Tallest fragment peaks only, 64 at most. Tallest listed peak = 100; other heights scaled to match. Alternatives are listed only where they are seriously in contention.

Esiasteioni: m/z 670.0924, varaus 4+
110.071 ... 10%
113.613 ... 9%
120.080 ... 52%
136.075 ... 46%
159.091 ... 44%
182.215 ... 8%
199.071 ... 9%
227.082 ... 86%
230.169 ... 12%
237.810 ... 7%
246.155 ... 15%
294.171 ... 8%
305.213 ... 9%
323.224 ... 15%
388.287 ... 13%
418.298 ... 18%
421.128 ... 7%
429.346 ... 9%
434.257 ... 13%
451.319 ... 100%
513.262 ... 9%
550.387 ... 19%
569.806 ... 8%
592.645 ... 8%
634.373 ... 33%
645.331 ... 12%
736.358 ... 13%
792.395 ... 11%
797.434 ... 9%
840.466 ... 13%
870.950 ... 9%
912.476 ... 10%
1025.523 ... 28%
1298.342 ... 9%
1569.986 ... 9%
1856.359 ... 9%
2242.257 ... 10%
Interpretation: [+304.2071]-ELSYNNIADADAAWEC[+57.0215]VK[+304.2071], 0.90
Monoisotopic mass: 2676.3351 Da | Matched intensity: 42% | Backbone bonds with an ion: 6 of 17 | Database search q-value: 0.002 | Neutral mass: 2676.340 Da
Labelled peaks:
  136.075 imm(Y)
  159.091 imm(W)
  305.213 cleaved tag
  434.257 b1
  451.319 y1
  550.387 y2
  634.373 b3
  797.434 b4
  1025.523 b6

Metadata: Protease for the digest: trypsin. Instrument for these spectra: Orbitrap Exploris 480. Fragment peaks have been charge-reduced to 1+ wherever their charge could be determined.